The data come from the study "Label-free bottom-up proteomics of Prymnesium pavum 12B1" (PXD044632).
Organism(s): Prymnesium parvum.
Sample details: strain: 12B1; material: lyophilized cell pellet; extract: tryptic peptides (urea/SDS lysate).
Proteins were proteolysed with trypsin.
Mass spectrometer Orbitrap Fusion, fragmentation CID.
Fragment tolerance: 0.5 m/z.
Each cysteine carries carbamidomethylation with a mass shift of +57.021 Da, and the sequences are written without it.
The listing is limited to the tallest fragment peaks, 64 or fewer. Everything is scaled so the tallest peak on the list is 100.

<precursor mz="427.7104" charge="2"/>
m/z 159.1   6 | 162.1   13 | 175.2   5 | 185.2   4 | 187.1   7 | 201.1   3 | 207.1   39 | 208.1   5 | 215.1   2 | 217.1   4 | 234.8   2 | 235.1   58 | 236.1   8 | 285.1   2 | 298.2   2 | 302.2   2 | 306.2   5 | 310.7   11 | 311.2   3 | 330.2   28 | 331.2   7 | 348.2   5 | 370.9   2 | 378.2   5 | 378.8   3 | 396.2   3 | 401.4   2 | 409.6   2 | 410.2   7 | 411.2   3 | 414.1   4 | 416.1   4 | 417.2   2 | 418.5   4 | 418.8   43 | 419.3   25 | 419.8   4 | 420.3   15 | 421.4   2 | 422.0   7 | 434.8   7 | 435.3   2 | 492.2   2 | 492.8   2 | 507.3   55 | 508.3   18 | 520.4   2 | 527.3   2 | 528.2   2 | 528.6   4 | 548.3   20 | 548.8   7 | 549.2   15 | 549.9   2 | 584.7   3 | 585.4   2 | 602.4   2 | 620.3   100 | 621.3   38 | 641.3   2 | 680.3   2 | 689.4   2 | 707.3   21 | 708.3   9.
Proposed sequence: FSLSNMR [secure, 99%]
Modifications: none
Calculated mass: 853.4116 Da
Mass error: -6.3 ppm
Matched intensity: 65%
Species: Prymnesium parvum
Stretches of unproven order: S4-N5
Matched peaks:
m/z 159.1   6 unknown | 162.1   13 unknown | 175.2   5 y1 | 185.2   4 unknown | 187.1   7 unknown | 201.1   3 unknown | 207.1   39 a2 | 208.1   5 unknown | 215.1   2 unknown | 217.1   4 b2-H2O | 234.8   2 unknown | 235.1   58 b2 | 236.1   8 unknown | 285.1   2 unknown | 298.2   2 unknown | 302.2   2 unknown | 306.2   5 y2 | 310.7   11 y5++ | 311.2   3 unknown | 330.2   28 b3-H2O | 331.2   7 unknown | 348.2   5 b3 | 370.9   2 unknown | 378.2   5 unknown | 378.8   3 unknown | 396.2   3 unknown | 401.4   2 unknown | 409.6   2 unknown | 410.2   7 unknown | 411.2   3 unknown | 414.1   4 unknown | 416.1   4 unknown | 417.2   2 unknown | 418.5   4 unknown | 418.8   43 p-H2O++ | 419.3   25 unknown | 419.8   4 unknown | 420.3   15 unknown | 421.4   2 unknown | 422.0   7 unknown | 434.8   7 unknown | 435.3   2 unknown | 492.2   2 unknown | 492.8   2 unknown | 507.3   55 y4 | 508.3   18 y4 iso1 | 520.4   2 unknown | 527.3   2 unknown | 528.2   2 unknown | 528.6   4 unknown | 548.3   20 unknown | 548.8   7 unknown | 549.2   15 unknown | 549.9   2 unknown | 584.7   3 unknown | 585.4   2 unknown | 602.4   2 unknown | 620.3   100 y5 | 621.3   38 y5 iso1 | 641.3   2 unknown | 680.3   2 b6 | 689.4   2 unknown | 707.3   21 y6 | 708.3   9 y6 iso1.